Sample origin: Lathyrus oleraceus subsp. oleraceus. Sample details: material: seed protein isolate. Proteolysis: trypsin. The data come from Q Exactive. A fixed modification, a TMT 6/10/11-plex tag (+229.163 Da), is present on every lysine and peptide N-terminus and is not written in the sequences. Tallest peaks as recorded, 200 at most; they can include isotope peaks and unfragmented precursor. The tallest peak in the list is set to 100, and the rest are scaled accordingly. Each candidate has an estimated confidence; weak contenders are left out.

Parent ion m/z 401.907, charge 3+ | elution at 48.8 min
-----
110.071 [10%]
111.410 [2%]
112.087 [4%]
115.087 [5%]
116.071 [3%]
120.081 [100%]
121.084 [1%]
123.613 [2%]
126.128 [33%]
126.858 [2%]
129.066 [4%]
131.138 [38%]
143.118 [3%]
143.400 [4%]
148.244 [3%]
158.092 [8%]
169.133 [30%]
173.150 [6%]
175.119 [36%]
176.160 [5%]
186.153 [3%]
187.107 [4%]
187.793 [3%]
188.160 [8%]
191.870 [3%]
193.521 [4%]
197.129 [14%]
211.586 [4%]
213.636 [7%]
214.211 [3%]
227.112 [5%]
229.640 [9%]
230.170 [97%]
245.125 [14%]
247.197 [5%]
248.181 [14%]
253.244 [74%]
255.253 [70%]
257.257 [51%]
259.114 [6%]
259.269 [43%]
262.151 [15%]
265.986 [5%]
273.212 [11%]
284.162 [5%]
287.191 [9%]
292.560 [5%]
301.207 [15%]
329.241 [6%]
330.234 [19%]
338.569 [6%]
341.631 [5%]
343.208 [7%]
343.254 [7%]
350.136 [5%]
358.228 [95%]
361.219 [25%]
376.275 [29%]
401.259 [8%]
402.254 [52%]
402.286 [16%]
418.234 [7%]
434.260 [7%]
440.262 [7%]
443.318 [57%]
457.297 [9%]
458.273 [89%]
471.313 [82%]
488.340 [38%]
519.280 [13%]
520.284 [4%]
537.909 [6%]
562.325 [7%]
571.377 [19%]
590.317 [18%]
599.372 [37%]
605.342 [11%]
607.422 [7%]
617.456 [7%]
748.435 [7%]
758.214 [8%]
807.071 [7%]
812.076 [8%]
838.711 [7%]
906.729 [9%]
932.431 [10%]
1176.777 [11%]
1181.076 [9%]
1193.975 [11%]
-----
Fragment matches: F immonium at 120.081; intact tag at 230.170; b2 at 358.228; y4 at 458.273; b3 at 471.313; a3 at 443.318; tag reporter at 131.138; b4 at 599.372; y1 at 175.119; tag reporter at 126.128; PV-CO internal at 169.133; y3 at 361.219; a4 at 571.377; a2 at 330.234; y2 at 262.151; b1 at 301.207; y2-NH3 at 245.125; PV internal at 197.129; y5 at 605.342; a1 at 273.212; y4^2 at 229.640; y1-NH3 at 158.092; y4-H2O at 440.262; y3-H2O at 343.208; PVS internal at 284.162; R-NH3 immonium at 112.087; VS internal at 187.107; F immonium iso1 at 121.084
Best match: AGLQFPVSR
Match confidence: near certain, 99%
Modifications: only the fixed ones
Elemental formula: C52[13C]4H91N14[15N]O14
Theoretical neutral mass: 1202.6974 Da
Cleavages seen: 8 of 8
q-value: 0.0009
Source protein: Histone H2A (KIW84_057232, A0A9D5AMI9)
Location: 30-38
Measured neutral mass: 1202.699 Da
Order taken from the database: none